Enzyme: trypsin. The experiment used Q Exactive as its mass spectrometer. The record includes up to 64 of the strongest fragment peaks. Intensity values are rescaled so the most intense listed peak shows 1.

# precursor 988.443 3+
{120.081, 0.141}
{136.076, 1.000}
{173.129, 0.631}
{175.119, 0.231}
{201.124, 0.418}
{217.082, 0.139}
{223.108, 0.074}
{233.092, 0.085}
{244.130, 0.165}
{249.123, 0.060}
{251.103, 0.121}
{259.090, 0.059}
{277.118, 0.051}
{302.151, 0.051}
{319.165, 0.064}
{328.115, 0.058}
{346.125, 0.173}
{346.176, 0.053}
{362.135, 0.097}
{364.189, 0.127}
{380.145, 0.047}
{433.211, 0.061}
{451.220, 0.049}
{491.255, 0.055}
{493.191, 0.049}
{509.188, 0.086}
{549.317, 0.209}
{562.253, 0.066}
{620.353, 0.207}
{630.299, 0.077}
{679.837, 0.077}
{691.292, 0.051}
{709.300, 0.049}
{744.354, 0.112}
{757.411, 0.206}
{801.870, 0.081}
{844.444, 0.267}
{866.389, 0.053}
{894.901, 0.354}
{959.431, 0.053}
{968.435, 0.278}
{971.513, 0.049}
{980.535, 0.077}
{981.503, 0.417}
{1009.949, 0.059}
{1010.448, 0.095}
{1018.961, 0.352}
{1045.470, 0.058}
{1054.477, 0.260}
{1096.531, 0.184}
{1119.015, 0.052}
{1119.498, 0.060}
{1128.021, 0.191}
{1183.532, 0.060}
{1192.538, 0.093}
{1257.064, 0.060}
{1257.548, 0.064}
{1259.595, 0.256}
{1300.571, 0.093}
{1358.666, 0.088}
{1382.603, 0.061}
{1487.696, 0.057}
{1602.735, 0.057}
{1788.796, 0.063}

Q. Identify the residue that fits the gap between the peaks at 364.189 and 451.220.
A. That is a gap of 87.031, so it matches serine (S) (residue mass 87.032).

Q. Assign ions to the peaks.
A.
| m/z | ion |
|---|---|
| 175.119 | y1 |
| 549.317 | y5 |
| 620.353 | y6 |
| 757.411 | y7 |
| 844.444 | y8 |
| 981.503 | y9 |
| 491.255 | y9²⁺ |
| 1096.531 | y10 |
| 1259.595 | y11 |
| 630.299 | y11²⁺ |
| 1358.666 | y12 |
| 679.837 | y12²⁺ |
| 1487.696 | y13 |
| 744.354 | y13²⁺ |
| 1602.735 | y14 |
| 801.870 | y14²⁺ |
| 866.389 | y15²⁺ |
| 1788.796 | y16 |
| 894.901 | y16²⁺ |
| 968.435 | y17²⁺ |
| 1018.961 | y18²⁺ |
| 1054.477 | y19²⁺ |
| 1128.021 | y20²⁺ |
| 1192.538 | y21²⁺ |
| 1257.064 | y22²⁺ |
| 1300.571 | y23²⁺ |
| 201.124 | b2 |
| 364.189 | b3 |
| 451.220 | b4 |
| 709.300 | b6 |
| 959.431 | y17-H2O²⁺ |
| 1009.949 | y18-H2O²⁺ |
| 1045.470 | y19-H2O²⁺ |
| 1119.015 | y20-H2O²⁺ |
| 1119.498 | y20-NH3²⁺ |
| 1183.532 | y21-H2O²⁺ |
| 346.176 | b3-H2O |
| 433.211 | b4-H2O |
| 562.253 | b5-H2O |
| 691.292 | b6-H2O |
| 1010.448 | b9-H2O |
| 173.129 | a2 |
| 217.082 | SE internal |
| 223.108 | YS-CO internal |
| 233.092 | YS-H2O internal |
| 249.123 | TF internal |
| 251.103 | YS internal |
| 259.090 | EE internal |
| 277.118 | EF internal |
| 328.115 | SEE-H2O internal |
| 346.125 | SEE internal |
| 362.135 | YSE-H2O internal |
| 380.145 | YSE internal |
| 493.191 | SEEF internal |
| 509.188 | YSEE internal |
| 120.081 | F immonium |
| 136.076 | Y immonium |

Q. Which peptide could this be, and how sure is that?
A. SLYSEEFATFGEDEVYDHSHAGGFIR (99%)

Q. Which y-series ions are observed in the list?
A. y1, y5, y6, y7, y8, y9, y10, y11, y12, y13, y14, y15, y16, y17, y18, y19, y20, y21, y22 and y23.